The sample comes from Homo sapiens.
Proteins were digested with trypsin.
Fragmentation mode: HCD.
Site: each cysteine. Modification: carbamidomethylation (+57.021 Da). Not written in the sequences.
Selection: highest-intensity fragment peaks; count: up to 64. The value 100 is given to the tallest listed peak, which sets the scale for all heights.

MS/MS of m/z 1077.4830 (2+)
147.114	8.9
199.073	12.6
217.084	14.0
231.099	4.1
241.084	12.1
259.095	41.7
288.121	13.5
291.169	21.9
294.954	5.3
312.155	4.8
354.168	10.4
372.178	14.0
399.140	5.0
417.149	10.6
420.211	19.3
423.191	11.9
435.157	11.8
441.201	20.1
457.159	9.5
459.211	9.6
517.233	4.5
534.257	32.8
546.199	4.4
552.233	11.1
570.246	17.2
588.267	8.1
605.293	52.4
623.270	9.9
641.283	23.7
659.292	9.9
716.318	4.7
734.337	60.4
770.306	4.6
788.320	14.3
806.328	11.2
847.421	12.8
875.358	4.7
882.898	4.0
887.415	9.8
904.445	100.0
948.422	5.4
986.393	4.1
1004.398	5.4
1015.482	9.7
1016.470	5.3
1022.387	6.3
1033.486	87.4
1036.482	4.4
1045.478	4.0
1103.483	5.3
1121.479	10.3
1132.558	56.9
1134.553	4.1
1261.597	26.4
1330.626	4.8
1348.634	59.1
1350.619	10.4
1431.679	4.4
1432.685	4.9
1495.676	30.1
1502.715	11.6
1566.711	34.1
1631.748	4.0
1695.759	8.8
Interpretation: EELSEAM[Oxidation]SEVEGLEANEGSK (secure)
Molecular formula: C86H140N22O40S; Monoisotopic mass: 2152.9318 Da; Explained intensity: 89%; Cleavages seen: 17 of 19; From protein: Cytohesin-2 (CYTH2, Q99418); Organism: Homo sapiens; Order not shown by the fragments: G18-S19
Annotation:
ion	m/z
y1	147.114
SE-H2O internal	199.073
SE internal	217.084
a2	231.099
b2-H2O	241.084
b2	259.095
SEA internal	288.121
y3	291.169
b3-H2O	354.168
b3	372.178
y4	420.211
SEAM[Oxidation] internal	435.157
b4-H2O	441.201
b4	459.211
y5-NH3	517.233
y5	534.257
b5-H2O	570.246
y6-NH3	588.267
y6	605.293
b6-H2O	641.283
b6	659.292
y7-H2O	716.318
y7	734.337
b7-H2O	788.320
b7	806.328
y8	847.421
b8-H2O	875.358
y17-H2O²⁺	882.898
y9-NH3	887.415
y9	904.445
b9-H2O	1004.398
y10-H2O	1015.482
y10-NH3	1016.470
y10	1033.486
precursor-CH4SO²⁺	1045.478
b10	1121.479
y11	1132.558
y12	1261.597
y13-H2O	1330.626
y13	1348.634
y14-CH4SO	1431.679
y14-CH4SO iso1	1432.685
y14	1495.676
y15-CH4SO	1502.715
y15	1566.711
y16-CH4SO	1631.748
y16	1695.759